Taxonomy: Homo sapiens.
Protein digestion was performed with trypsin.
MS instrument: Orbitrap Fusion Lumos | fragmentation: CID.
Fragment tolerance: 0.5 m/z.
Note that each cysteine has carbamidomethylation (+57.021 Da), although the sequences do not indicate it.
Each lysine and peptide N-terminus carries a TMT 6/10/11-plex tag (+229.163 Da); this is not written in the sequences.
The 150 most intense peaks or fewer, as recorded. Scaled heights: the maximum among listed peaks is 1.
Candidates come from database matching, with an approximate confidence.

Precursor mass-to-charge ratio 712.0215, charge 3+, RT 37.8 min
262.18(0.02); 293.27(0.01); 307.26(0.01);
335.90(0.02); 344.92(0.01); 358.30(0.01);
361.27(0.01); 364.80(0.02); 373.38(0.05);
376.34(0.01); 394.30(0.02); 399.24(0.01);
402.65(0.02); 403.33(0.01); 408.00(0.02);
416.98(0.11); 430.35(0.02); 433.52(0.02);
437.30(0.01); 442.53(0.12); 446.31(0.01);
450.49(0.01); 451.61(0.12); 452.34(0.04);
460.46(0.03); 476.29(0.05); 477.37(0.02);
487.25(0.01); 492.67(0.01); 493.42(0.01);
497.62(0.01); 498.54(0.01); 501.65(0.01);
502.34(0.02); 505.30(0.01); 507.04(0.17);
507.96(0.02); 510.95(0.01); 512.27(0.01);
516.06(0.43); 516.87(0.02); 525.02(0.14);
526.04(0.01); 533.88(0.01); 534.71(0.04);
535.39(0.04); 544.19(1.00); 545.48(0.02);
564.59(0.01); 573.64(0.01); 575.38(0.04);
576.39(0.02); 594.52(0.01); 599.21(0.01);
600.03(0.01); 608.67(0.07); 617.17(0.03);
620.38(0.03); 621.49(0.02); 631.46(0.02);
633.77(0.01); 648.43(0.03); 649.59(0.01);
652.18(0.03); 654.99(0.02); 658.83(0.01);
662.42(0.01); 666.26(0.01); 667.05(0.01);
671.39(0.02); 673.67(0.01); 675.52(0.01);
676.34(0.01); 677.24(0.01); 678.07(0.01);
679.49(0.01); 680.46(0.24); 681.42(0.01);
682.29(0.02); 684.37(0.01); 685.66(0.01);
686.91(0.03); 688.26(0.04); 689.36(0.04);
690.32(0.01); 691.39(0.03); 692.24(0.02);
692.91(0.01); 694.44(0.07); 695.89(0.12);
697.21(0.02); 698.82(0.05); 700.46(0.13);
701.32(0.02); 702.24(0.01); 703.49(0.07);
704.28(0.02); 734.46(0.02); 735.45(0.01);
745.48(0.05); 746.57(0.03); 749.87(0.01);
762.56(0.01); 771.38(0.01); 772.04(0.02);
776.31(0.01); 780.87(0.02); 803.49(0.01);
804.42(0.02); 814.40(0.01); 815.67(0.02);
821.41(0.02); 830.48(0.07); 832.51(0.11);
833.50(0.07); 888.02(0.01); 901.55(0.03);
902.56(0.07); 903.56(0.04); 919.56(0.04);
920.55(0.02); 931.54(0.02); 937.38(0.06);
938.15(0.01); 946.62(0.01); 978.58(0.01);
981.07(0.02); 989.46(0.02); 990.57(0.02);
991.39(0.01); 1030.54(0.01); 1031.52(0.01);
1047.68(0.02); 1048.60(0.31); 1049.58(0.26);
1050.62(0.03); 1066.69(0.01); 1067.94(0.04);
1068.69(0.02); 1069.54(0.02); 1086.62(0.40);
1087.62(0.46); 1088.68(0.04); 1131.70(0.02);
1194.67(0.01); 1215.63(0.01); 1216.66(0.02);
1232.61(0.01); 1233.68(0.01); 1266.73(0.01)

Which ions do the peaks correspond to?
476.29	y4
575.38	y5
1086.62	y10
544.19	y10 2+
745.48	b6
832.51	b7
416.98	b7 2+
919.56	b8
1048.60	b9
525.02	b9 2+
1069.54	y10-NH3
901.55	b8-H2O
516.06	b9-H2O 2+
451.61	y8 2+ or b8-H2O 2+
477.37	y4 M+1
746.57	b6 M+1
833.50	b7 M+1
920.55	b8 M+1

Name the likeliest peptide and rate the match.
TVNSGGSSEPSPTEVDVSR (high, 99%)

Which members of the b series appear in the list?
b6, b7, b8 and b9.